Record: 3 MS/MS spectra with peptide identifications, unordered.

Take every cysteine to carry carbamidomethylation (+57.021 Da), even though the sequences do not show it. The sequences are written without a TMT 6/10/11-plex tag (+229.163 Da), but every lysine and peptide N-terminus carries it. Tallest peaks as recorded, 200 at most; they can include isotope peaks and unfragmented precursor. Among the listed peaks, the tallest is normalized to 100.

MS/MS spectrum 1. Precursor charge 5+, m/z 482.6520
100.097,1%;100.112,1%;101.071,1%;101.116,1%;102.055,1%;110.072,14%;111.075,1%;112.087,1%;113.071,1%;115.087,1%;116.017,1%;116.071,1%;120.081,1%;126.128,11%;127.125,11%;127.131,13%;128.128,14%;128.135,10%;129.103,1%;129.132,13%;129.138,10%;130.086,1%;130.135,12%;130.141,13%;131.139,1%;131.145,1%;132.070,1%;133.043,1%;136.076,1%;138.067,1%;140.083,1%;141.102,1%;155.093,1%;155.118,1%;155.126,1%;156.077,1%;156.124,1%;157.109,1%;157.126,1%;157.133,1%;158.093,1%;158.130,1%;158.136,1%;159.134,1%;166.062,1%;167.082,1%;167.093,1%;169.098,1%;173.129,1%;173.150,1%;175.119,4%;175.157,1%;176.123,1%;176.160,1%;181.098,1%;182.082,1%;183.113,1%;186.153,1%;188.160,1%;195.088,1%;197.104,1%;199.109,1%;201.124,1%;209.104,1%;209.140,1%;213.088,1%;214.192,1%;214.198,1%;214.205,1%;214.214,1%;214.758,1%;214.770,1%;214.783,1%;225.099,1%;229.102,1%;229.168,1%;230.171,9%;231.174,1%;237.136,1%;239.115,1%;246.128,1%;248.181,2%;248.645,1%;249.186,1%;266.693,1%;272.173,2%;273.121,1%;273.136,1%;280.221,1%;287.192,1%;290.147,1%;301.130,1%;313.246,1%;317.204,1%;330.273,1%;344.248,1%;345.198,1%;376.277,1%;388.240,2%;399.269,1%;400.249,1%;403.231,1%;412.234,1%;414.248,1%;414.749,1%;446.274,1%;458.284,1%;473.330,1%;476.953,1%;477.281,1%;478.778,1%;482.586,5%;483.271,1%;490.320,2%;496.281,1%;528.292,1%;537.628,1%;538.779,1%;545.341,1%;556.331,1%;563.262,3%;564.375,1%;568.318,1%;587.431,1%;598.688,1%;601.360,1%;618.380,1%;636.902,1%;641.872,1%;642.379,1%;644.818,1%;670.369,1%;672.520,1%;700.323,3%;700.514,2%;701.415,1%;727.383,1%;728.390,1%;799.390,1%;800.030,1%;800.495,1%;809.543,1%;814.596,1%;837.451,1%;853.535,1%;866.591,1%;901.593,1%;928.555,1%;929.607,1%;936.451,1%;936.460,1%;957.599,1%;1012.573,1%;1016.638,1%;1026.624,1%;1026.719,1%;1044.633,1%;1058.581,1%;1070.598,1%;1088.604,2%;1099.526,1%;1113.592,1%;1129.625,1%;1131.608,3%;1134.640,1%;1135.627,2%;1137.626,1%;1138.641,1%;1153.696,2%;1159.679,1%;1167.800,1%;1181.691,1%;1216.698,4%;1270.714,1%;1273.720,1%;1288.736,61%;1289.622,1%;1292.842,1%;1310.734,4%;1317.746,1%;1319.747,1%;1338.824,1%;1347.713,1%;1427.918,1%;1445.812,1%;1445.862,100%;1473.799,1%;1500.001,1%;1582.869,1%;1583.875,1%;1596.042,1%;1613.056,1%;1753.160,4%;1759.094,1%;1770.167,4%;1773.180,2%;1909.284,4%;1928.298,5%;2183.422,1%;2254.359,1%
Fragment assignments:
175.119	y1
290.147	y2
403.231	y3
563.262	y4
700.323	y5
799.390	y6
936.451	y7
587.431	b1
700.514	b2
957.599	b4
1044.633	b5
1181.691	b6
1310.734	b7
1473.799	b8
537.628	b9^3+
157.109	y1-H2O
158.093	y1-NH3
273.121	y2-NH3
1026.624	b5-H2O
672.520	a2
929.607	a4
1016.638	a5
1153.696	a6
1445.812	a8
102.055	imm. E
110.072	imm. H
112.087	imm. R-NH3
133.043	imm. C(cam)
136.076	imm. Y
230.171	cleaved tag
126.128	tag reporter
127.125	tag reporter
127.131	tag reporter
128.128	tag reporter
128.135	tag reporter
129.132	tag reporter
129.138	tag reporter
130.135	tag reporter
130.141	tag reporter
131.139	tag reporter
131.145	tag reporter
111.075	imm. H M+1
176.123	y1 M+1
231.174	cleaved tag M+1
Best hit: KLPCSHEYHVHCIDR
Confidence: highly likely
Theoretical neutral mass: 2408.2247 Da; Organism: Homo sapiens; Precursor neutral mass: 2408.224 Da; Residues the ladder does not order: P3-C4

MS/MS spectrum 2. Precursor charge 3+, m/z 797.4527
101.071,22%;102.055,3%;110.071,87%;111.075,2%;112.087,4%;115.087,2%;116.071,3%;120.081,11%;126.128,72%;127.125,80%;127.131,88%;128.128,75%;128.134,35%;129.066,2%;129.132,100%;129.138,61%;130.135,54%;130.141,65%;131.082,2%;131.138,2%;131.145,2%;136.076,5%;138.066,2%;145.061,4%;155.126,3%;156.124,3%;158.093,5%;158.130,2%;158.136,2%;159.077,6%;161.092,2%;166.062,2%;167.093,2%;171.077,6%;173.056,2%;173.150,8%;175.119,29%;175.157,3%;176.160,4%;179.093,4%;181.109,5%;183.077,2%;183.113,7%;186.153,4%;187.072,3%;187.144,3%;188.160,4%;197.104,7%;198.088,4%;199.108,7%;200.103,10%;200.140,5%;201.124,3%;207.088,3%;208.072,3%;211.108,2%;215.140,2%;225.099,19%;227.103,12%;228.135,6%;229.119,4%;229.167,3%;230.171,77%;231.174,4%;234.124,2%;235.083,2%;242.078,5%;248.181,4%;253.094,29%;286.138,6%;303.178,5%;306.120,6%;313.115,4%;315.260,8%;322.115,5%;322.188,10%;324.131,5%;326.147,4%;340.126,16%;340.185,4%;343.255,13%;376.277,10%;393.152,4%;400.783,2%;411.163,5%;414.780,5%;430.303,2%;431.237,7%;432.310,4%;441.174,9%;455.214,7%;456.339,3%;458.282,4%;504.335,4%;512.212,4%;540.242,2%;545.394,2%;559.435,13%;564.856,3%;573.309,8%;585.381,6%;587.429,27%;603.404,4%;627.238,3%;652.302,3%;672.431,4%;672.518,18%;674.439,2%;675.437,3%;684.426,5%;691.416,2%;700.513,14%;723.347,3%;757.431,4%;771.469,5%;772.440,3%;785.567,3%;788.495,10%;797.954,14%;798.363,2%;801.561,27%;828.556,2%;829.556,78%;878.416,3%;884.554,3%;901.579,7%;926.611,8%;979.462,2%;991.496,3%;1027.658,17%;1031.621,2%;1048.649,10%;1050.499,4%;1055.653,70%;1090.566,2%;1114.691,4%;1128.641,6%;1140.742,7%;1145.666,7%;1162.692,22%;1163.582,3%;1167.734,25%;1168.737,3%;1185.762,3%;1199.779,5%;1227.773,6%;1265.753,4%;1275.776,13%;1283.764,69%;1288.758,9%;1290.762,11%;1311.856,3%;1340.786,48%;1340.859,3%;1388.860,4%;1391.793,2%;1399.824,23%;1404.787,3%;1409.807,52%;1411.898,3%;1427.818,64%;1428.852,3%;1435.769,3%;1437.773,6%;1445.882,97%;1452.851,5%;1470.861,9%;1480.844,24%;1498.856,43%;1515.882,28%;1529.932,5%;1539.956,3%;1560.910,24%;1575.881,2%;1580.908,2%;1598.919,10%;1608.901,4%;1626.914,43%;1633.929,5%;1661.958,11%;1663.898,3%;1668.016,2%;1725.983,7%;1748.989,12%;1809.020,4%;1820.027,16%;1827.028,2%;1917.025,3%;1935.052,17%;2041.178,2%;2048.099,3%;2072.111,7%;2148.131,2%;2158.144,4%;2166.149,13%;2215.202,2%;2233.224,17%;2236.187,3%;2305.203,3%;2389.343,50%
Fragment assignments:
175.119	y1
322.188	y2
652.302	y6
723.347	y7
979.462	y9
1050.499	y10
1163.582	y11
1633.929	y13
2048.099	y17
343.255	b1
456.339	b2
585.381	b3
757.431	b5
1114.691	b6
1227.773	b7
1340.859	b8
1411.898	b9
1539.956	b10
1668.016	b11
158.093	y1-NH3
315.260	a1
1199.779	a7
101.071	imm. Q
102.055	imm. E
112.087	imm. R-NH3
120.081	imm. F
230.171	cleaved tag
126.128	tag reporter
127.125	tag reporter
127.131	tag reporter
128.128	tag reporter
128.134	tag reporter
129.132	tag reporter
129.138	tag reporter
130.135	tag reporter
130.141	tag reporter
131.138	tag reporter
131.145	tag reporter
231.174	cleaved tag M+1
Best hit: LLEGDKLLAQQAGSGEFR
Confidence: highly likely
Theoretical neutral mass: 2389.3371 Da; Organism: Homo sapiens; Precursor neutral mass: 2389.336 Da; Residues the ladder does not order: G4-D5, G13-E16

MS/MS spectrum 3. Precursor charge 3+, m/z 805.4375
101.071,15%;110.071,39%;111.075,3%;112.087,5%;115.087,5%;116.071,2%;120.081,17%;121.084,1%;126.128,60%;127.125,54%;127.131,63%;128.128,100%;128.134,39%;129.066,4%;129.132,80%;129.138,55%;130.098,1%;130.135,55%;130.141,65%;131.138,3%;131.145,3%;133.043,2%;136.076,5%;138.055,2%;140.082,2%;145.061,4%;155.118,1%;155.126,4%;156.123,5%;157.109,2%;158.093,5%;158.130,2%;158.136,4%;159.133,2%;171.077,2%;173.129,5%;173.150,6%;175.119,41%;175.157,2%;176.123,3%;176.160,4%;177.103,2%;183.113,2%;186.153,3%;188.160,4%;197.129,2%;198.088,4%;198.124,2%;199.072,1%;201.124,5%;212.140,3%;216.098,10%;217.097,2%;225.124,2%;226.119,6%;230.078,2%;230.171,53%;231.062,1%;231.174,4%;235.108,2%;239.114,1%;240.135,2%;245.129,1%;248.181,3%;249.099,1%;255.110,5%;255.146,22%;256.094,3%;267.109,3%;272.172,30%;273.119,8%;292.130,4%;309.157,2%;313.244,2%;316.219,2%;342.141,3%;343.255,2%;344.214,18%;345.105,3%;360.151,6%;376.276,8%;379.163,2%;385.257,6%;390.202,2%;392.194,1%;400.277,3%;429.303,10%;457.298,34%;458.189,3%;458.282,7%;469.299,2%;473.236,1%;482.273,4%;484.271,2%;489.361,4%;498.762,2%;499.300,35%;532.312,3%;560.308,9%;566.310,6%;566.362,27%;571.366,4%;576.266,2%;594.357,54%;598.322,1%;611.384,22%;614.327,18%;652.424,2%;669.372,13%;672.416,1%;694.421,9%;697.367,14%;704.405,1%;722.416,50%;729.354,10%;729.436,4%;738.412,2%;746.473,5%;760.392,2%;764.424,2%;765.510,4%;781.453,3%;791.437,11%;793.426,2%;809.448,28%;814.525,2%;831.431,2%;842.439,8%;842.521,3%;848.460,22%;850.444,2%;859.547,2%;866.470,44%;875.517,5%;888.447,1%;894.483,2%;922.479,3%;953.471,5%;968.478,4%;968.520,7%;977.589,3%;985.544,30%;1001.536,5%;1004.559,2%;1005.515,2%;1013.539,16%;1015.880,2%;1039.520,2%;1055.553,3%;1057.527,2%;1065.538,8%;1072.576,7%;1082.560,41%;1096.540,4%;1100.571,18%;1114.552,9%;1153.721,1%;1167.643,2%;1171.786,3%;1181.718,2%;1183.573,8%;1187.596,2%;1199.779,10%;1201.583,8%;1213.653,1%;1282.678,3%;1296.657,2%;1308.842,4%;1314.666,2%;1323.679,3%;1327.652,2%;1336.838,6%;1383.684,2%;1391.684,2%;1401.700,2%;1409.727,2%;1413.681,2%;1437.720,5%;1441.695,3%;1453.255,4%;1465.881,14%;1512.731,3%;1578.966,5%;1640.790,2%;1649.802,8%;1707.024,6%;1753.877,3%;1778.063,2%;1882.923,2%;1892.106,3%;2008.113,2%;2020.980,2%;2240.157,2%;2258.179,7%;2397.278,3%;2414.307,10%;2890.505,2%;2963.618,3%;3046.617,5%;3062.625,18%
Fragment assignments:
376.276	y1
489.361	y2
652.424	y3
765.510	y4
977.589	y6
390.202	b1
576.266	b3
1323.679	b7
1437.720	b8
1649.802	b10
1409.727	a8
2414.307	p
120.081	imm. F
133.043	imm. C(cam)
136.076	imm. Y
230.171	cleaved tag
126.128	tag reporter
127.125	tag reporter
127.131	tag reporter
128.128	tag reporter
128.134	tag reporter
129.132	tag reporter
129.138	tag reporter
130.135	tag reporter
130.141	tag reporter
131.138	tag reporter
131.145	tag reporter
121.084	imm. F M+1
231.174	cleaved tag M+1
Best hit: CGEFEKNNPDLYLK
Confidence: highly likely
Theoretical neutral mass: 2413.2920 Da; Organism: Homo sapiens; Precursor neutral mass: 2413.291 Da; Residues the ladder does not order: G2-E3, F4-N7, P9-D10

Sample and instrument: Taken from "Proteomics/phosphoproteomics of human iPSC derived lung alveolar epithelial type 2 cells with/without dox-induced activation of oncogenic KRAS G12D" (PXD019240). Organism(s): Homo sapiens. Protein digestion was performed with trypsin. For these measurements the instrument was Q Exactive HF-X. Note that fragments of known charge are reported as if singly charged.